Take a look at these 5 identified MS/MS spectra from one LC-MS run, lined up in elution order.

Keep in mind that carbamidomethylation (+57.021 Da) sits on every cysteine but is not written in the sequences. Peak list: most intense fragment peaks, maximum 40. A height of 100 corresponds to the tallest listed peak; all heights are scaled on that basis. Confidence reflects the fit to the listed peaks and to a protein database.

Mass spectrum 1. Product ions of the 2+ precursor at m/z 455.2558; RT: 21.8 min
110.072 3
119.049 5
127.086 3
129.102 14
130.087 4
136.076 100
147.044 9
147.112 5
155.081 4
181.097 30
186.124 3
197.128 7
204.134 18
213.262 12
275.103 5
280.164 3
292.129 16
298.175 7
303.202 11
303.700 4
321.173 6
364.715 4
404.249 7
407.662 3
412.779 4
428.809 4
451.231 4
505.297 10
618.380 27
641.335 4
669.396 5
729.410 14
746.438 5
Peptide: YQLTTVGK (prob. 0.99)
Molecular formula: C41H68N10O13
Calculated mass: 908.4967 Da
Matched intensity: 68%
Protein: Coatomer subunit alpha (COPA, P53621)
Location: 1014-1021
Fragment assignments:
y1-H2O	129.102
y1-NH3	130.087
imm Y	136.076
y1	147.112
y2-H2O	186.124
y2	204.134
b2-NH3	275.103
b2	292.129
y3	303.202
y7-H2O++	364.715
y4	404.249
y5	505.297
y6	618.380
y7-NH3	729.410
y7	746.438

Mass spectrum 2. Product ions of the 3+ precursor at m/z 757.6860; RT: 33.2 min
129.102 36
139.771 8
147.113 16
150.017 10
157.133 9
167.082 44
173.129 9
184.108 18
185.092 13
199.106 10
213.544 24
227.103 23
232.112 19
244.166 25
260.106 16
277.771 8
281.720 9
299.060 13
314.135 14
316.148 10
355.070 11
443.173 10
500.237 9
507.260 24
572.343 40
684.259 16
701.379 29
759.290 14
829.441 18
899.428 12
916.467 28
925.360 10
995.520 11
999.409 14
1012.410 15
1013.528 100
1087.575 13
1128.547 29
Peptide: QMPESEGPSSLDPSQEGPTGLK (prob. 0.90)
Molecular formula: C94H151N25O38S
Calculated mass: 2270.0373 Da
Matched intensity: 75%
Protein: Sequestosome-1 (SQSTM1, Q13501)
Location: 357-378
Fragment assignments:
y1-H2O	129.102
y1	147.113
internal PS-H2O	167.082
internal PS	185.092
internal PT	199.106
internal PE	227.103
a2	232.112
b2	260.106
internal PES	314.135
internal SLD	316.148
internal PESE	443.173
internal PSSLD	500.237
y10++	507.260
y6	572.343
b6-H2O	684.259
y7	701.379
b7	759.290
y8	829.441
y9	916.467
b9-H2O	925.360
y10-H2O	995.520
b10-H2O	1012.410
y10	1013.528
y11	1128.547

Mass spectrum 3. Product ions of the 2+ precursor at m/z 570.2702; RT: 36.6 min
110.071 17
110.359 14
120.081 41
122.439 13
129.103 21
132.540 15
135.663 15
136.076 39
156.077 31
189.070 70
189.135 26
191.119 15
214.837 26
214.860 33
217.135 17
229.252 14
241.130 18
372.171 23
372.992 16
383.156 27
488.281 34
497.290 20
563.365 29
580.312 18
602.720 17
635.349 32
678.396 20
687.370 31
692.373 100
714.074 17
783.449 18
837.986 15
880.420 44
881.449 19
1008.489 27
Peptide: MGAGMGFGLER[+14.0157] (prob. 0.85)
Molecular formula: C48H78N14O14S2
Calculated mass: 1138.5263 Da
Matched intensity: 40%
Protein: Heterogeneous nuclear ribonucleoprotein M (HNRNPM, P52272)
Location: 486-496
Fragment assignments:
imm F	120.081
b2	189.070
y1	189.135
y4	488.281
y5	635.349
y6	692.373
y8	880.420
y10	1008.489

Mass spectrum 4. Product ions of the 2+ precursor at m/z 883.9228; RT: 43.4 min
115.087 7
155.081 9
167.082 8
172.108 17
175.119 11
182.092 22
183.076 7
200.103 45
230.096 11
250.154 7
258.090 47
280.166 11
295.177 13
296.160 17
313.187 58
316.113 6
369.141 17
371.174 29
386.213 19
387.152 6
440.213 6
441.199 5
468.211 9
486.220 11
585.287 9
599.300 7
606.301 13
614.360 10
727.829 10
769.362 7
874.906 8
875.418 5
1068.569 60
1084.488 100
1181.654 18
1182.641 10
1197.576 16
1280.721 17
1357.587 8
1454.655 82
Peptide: QALPCLPSMYGYPNR (prob. 0.99)
Molecular formula: C78H119N21O22S2
Calculated mass: 1765.8280 Da
Matched intensity: 70%
Protein: Coatomer subunit alpha (COPA, P53621)
Location: 971-985
Fragment assignments:
a2	172.108
y1	175.119
b2-H2O	182.092
b2-NH3	183.076
b2	200.103
internal PC-CO	230.096
internal PC	258.090
b3-H2O	295.177
b3-NH3	296.160
b3	313.187
internal LPC	371.174
y3	386.213
y5	606.301
y12++	727.829
y6	769.362
parent-H2O++	874.906
parent-NH3++	875.418
y9	1084.488
y10	1197.576
y11	1357.587
y12	1454.655

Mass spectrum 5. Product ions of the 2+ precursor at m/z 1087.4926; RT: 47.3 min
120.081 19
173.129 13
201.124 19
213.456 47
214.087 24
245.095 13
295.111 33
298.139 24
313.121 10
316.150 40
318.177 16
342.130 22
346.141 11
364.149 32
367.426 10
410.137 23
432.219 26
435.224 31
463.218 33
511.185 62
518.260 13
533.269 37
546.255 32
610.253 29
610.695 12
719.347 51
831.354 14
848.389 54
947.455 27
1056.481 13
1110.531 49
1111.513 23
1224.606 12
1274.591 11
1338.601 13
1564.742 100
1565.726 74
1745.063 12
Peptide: VTDFM[+15.9949]PEDIYVEWTNNGK (prob. 0.99)
Molecular formula: C97H140N22O33S
Calculated mass: 2172.9674 Da
Matched intensity: 75%
Fragment assignments:
imm F	120.081
a2	173.129
b2	201.124
internal M[+15.9949]P	245.095
internal FM[+15.9949]	295.111
b3-H2O	298.139
b3	316.150
y3	318.177
internal PED	342.130
internal TDF-H2O	346.141
internal TDF	364.149
internal DFM[+15.9949]	410.137
y4	432.219
a4	435.224
b4	463.218
internal TDFM[+15.9949]	511.185
y5	533.269
b5-CH4SO	546.255
b5	610.253
y6	719.347
y7-NH3	831.354
y7	848.389
y8	947.455
y9	1110.531
y13	1564.742

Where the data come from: Sample from Homo sapiens. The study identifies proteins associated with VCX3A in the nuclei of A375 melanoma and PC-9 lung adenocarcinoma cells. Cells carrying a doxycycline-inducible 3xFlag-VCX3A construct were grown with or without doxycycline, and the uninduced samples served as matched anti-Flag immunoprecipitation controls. Nuclear extracts by sequential fractionation, anti-Flag immunoprecipitation with Protein A/G beads, acid elution, trypsin digestion; label-free DDA LC-MS/MS on Q Exactive HF Orbitrap. Sample conditions: material: nuclear extract; genotype: doxycycline-inducible 3xFlag-VCX3A; extract: anti-Flag immunoprecipitate. Protease used: trypsin. MS instrument: Q Exactive HF | fragmentation: HCD.